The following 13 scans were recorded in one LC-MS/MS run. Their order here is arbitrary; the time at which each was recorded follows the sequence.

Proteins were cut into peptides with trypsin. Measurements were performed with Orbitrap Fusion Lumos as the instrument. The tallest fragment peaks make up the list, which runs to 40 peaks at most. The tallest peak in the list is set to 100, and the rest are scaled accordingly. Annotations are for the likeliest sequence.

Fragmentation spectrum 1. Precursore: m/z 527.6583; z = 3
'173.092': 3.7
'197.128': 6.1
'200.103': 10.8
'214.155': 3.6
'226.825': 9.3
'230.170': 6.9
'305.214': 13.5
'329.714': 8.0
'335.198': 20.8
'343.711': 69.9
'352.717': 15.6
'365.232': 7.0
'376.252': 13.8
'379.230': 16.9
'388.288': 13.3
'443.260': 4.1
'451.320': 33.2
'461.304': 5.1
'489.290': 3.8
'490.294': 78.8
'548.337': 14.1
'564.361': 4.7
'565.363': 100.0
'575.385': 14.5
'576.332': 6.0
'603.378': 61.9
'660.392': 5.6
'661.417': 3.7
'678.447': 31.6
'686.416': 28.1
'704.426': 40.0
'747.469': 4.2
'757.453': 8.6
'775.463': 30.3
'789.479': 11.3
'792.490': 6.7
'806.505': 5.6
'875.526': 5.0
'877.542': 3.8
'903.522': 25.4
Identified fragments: 173.092 [internal TA], 200.103 [internal AQ], 305.214 [intact tag], 376.252 [b1], 451.320 [y1], 490.294 [b2], 548.337 [y2-NH3], 565.363 [y2], 575.385 [a3], 603.378 [b3], 661.417 [y3-NH3], 678.447 [y3], 686.416 [b4-H2O], 704.426 [b4], 747.469 [a5], 757.453 [b5-H2O], 775.463 [b5], 789.479 [y4-NH3], 806.505 [y4], 875.526 [a6], 877.542 [y5], 903.522 [b6]
Sequence: [TMTpro]-ANLTAQINK[TMTpro] - 99%
RT (min): 55.4

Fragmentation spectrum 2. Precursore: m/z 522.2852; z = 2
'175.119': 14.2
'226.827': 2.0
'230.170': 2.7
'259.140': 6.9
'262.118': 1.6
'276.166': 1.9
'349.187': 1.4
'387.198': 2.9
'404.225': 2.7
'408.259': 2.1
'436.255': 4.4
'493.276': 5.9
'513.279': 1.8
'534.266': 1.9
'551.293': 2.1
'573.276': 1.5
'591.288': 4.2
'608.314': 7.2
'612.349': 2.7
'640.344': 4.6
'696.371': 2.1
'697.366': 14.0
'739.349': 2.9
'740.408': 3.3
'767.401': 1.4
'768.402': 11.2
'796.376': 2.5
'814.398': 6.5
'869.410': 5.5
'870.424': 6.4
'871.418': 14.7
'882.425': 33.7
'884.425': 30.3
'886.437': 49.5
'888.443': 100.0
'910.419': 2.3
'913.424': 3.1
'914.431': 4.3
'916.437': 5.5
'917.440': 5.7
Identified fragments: 175.119 [y1], 259.140 [y2-NH3], 262.118 [internal GFG], 276.166 [y2], 387.198 [y4-NH3], 404.225 [y4], 408.259 [a1], 436.255 [b1], 493.276 [b2], 513.279 [parent-H2O++], 534.266 [y5-NH3], 551.293 [y5], 591.288 [y6-NH3], 608.314 [y6], 612.349 [a3], 640.344 [b3], 697.366 [b4], 740.408 [a5], 768.402 [b5]
Sequence: [TMTpro]-MGFGATR - 99%
RT (min): 48.0

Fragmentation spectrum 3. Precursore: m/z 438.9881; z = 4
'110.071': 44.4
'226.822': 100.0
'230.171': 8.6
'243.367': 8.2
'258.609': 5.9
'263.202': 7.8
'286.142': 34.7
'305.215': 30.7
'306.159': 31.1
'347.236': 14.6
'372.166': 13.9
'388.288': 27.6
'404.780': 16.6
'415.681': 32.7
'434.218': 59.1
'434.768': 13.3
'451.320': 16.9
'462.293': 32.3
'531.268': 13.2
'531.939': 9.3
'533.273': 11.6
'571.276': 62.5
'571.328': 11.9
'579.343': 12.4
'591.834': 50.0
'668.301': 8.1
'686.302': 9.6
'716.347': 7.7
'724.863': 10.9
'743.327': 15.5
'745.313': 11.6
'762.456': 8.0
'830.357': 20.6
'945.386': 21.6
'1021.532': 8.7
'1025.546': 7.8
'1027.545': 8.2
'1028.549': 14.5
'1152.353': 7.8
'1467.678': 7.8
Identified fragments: 110.071 [H immonium], 286.142 [y4++], 305.215 [intact tag], 306.159 [y2], 372.166 [y6++], 404.780 [b2++], 415.681 [y7++], 434.218 [y3], 462.293 [b3++], 571.276 [y4], 591.834 [b6++], 686.302 [y5], 743.327 [y6], 830.357 [y7], 945.386 [y8]
Sequence: [TMTpro]-AK[TMTpro]DSGDHQMR - 99%
RT (min): 26.3

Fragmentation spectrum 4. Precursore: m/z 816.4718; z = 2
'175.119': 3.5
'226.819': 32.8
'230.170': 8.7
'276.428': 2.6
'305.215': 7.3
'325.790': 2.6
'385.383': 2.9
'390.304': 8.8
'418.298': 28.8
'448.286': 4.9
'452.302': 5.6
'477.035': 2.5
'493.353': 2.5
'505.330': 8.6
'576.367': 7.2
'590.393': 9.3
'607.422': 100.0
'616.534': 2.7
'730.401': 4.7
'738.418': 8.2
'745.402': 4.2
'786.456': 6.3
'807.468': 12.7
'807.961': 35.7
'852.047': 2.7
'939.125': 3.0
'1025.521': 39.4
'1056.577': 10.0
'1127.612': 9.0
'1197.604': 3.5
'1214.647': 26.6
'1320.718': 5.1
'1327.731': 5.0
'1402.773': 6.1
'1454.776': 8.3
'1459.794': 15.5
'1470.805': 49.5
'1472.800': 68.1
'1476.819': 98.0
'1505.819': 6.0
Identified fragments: 175.119 [y1], 305.215 [intact tag], 390.304 [a1], 418.298 [b1], 505.330 [b2], 576.367 [b3], 590.393 [y2-NH3], 607.422 [y2], 807.468 [parent-H2O++], 807.961 [parent-NH3++], 1025.521 [b8], 1056.577 [y7], 1127.612 [y8], 1214.647 [y9]
Sequence: [TMTpro]-ISAGGYGDK[TMTpro]R - 99%
RT (min): 43.4

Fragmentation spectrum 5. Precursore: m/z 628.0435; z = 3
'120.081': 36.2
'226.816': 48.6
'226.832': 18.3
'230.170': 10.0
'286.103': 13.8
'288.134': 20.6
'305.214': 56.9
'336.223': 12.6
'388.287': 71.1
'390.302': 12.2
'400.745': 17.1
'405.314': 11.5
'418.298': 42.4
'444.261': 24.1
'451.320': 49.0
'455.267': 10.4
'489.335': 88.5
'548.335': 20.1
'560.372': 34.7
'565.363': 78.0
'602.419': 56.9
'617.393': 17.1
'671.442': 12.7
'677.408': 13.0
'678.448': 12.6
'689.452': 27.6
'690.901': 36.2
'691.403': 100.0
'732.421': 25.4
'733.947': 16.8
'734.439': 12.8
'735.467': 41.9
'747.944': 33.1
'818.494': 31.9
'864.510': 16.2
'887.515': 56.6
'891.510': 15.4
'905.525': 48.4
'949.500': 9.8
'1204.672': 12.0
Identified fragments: 305.214 [intact tag], 390.302 [a1], 418.298 [b1], 451.320 [y1], 489.335 [b2], 548.335 [y2-NH3], 565.363 [y2], 602.419 [b3], 671.442 [b4-H2O], 678.448 [y3], 689.452 [b4], 735.467 [y4], 818.494 [b5], 864.510 [y5], 887.515 [b6-H2O], 905.525 [b6], 1204.672 [b9]
Sequence: [TMTpro]-LALSESLEGLNK[TMTpro] - 99%
RT (min): 79.4

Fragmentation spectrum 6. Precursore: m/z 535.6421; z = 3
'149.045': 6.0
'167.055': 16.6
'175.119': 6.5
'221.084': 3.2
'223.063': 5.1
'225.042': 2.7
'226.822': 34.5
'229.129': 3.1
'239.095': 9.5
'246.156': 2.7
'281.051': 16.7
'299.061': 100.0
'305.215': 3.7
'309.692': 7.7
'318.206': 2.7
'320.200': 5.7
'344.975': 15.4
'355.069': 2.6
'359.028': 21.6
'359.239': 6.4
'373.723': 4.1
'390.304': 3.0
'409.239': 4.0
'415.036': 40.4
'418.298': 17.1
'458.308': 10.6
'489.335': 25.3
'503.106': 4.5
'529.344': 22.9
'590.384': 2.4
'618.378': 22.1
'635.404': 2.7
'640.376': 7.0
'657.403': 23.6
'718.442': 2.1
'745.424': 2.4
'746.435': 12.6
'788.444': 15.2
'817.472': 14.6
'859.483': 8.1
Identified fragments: 175.119 [y1], 229.129 [y2-NH3], 246.156 [y2], 305.215 [intact tag], 359.239 [y3], 390.304 [a1], 418.298 [b1], 458.308 [y4], 489.335 [b2], 529.344 [y5], 590.384 [a3], 618.378 [b3], 640.376 [y6-NH3], 657.403 [y6], 718.442 [a4], 746.435 [b4], 788.444 [y7], 817.472 [b5], 859.483 [y8]
Sequence: [TMTpro]-LAEQAMQAVIAR - 99%
RT (min): 79.2

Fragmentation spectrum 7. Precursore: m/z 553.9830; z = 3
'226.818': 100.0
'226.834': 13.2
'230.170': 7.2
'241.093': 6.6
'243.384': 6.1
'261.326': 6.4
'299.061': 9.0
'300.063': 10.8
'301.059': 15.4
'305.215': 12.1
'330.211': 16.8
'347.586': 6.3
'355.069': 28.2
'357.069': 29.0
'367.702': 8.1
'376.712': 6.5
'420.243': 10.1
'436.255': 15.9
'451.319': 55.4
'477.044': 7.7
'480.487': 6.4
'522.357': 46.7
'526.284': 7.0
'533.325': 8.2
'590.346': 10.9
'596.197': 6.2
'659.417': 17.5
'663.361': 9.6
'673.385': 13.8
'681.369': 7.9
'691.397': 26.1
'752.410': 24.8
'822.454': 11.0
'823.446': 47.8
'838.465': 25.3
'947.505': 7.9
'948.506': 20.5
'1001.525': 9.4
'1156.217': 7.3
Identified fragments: 305.215 [intact tag], 330.211 [y3++], 420.243 [b1], 451.319 [y1], 522.357 [y2], 533.325 [b2], 590.346 [b3], 659.417 [y3], 673.385 [b4-H2O], 691.397 [b4], 838.465 [b5], 1001.525 [b6]
Sequence: [TMTpro]-DLGTFYHAK[TMTpro] - 99%
RT (min): 59.8

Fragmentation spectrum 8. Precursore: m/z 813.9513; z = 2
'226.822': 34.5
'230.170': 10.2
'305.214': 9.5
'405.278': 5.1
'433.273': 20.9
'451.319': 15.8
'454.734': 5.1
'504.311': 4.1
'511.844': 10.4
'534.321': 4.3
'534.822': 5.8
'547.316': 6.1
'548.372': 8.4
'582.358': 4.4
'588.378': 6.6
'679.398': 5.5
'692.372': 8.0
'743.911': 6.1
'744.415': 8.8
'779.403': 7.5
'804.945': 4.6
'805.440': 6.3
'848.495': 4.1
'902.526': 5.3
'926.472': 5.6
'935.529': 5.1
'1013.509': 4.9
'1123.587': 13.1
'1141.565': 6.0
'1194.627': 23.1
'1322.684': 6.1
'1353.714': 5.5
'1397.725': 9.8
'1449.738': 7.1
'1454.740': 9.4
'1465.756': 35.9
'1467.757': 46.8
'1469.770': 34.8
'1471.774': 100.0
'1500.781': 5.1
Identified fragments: 305.214 [intact tag], 405.278 [a1], 433.273 [b1], 504.311 [b2], 692.372 [b4], 779.403 [b5], 804.945 [parent-H2O++], 805.440 [parent-NH3++], 848.495 [y7], 926.472 [b6], 935.529 [y8], 1013.509 [b7], 1123.587 [y10], 1141.565 [b8], 1194.627 [y11], 1353.714 [b10]
Sequence: [TMTpro]-QAGMSFSQLVVR - 99%
RT (min): 71.9

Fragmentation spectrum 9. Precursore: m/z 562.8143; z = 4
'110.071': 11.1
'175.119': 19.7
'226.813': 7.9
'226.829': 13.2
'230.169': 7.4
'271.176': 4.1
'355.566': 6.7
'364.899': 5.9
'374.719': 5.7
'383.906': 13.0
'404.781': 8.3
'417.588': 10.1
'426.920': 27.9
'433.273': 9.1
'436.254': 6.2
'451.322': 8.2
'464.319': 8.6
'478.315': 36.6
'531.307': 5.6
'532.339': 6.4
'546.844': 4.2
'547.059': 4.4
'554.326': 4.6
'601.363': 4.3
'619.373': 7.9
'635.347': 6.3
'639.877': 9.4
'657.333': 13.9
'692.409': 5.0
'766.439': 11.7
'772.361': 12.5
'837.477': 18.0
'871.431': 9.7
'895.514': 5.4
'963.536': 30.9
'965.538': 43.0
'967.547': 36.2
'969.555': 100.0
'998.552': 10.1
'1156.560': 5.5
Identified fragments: 110.071 [H immonium], 175.119 [y1], 364.899 [b4+++], 383.906 [b5+++], 404.781 [b2++], 426.920 [b6+++], 478.315 [b3++], 531.307 [b9+++], 546.844 [b4++], 639.877 [b6++], 657.333 [y5], 772.361 [y6], 871.431 [y7], 1156.560 [y10]
Sequence: [TMTpro]-K[TMTpro]AFHGEVVDYATFR - 99%
Probably mixed in: [TMTpro]-QVSFALR, 2+, precursor 562.84. Ions: 532.339 [b2], 619.373 [b3], 692.409 [y6], 766.439 [b4], 837.477 [b5]
RT (min): 60.2

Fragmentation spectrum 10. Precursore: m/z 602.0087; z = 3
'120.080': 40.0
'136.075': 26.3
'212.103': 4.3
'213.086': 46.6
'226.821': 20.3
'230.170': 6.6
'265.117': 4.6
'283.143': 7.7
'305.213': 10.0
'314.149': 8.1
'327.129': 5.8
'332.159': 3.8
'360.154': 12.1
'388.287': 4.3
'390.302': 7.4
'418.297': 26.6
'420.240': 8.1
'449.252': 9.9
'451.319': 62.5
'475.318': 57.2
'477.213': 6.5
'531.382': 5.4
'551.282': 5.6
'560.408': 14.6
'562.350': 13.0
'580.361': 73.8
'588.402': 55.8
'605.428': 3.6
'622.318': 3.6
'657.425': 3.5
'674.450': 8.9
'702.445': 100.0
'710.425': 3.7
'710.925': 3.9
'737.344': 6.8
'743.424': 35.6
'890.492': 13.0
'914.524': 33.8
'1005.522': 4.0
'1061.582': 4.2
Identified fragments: 120.080 [F immonium], 136.075 [Y immonium], 212.103 [internal NP], 213.086 [internal PD], 305.213 [intact tag], 327.129 [internal NPD], 360.154 [internal PDF], 390.302 [a1], 418.297 [b1], 451.319 [y1], 475.318 [b2], 560.408 [a3], 562.350 [y2-H2O], 580.361 [y2], 588.402 [b3], 674.450 [a4], 702.445 [b4], 743.424 [y3], 890.492 [y4], 914.524 [b6], 1005.522 [y5]
Sequence: [TMTpro]-LGINPDFYEK[TMTpro] - 99%
RT (min): 76.5

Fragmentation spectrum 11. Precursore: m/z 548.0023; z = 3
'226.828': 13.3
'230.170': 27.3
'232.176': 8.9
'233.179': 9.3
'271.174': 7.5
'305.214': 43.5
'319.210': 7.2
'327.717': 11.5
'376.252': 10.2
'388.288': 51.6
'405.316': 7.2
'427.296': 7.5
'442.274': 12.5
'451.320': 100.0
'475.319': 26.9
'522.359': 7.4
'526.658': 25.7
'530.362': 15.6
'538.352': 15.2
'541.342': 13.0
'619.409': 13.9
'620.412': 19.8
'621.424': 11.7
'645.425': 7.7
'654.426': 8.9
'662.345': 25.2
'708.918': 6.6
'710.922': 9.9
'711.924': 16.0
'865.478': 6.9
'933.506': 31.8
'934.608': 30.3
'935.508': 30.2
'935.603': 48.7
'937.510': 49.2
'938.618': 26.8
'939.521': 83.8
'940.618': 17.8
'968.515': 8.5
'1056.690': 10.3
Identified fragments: 271.174 [b2++], 305.214 [intact tag], 327.717 [b3++], 442.274 [b1], 451.320 [y1], 538.352 [y2], 541.342 [b2], 654.426 [b3]
Sequence: [TMTpro]-HVLVVDHSK[TMTpro] - 99%
RT (min): 41.9

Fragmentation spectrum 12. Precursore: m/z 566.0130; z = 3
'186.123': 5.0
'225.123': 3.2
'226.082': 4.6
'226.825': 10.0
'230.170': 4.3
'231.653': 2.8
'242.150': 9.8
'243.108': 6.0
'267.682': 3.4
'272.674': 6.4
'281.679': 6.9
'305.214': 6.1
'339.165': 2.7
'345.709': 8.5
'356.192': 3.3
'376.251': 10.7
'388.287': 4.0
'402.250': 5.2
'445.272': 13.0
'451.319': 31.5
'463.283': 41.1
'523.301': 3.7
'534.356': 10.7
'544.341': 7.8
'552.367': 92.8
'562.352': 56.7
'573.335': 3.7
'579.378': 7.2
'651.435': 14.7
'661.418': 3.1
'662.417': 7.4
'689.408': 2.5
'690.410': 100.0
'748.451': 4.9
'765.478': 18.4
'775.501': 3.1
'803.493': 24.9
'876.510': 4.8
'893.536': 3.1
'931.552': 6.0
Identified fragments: 242.150 [internal QL], 243.108 [internal QN], 267.682 [y2-H2O++], 305.214 [intact tag], 356.192 [internal LQN], 376.251 [b1], 445.272 [b2-H2O], 451.319 [y1], 463.283 [b2], 534.356 [a3], 544.341 [b3-H2O], 552.367 [y2], 562.352 [b3], 651.435 [y3], 662.417 [a4], 690.410 [b4], 748.451 [y4-NH3], 765.478 [y4], 775.501 [a5], 803.493 [b5], 876.510 [y5-NH3], 893.536 [y5], 931.552 [b6]
Sequence: [TMTpro]-ASVQLQNVTK[TMTpro] - 99%
RT (min): 56.0

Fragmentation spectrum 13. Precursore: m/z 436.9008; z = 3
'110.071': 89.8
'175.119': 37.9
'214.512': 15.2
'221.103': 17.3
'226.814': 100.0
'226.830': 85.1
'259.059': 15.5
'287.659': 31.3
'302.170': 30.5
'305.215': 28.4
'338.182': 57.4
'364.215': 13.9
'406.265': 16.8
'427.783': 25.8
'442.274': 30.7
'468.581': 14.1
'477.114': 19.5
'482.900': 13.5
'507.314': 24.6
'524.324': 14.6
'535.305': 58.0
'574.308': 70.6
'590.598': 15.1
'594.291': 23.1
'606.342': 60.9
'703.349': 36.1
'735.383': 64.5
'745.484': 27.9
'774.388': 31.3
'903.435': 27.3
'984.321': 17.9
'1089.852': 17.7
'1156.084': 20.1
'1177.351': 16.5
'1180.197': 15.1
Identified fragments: 110.071 [H immonium], 175.119 [y1], 287.659 [y4++], 305.215 [intact tag], 338.182 [y2], 406.265 [b1], 507.314 [a2], 535.305 [b2], 574.308 [y4], 606.342 [b3], 703.349 [y5], 735.383 [b4], 774.388 [y6], 903.435 [y7]
Sequence: [TMTpro]-TEAEHVYR - 99%
RT (min): 30.3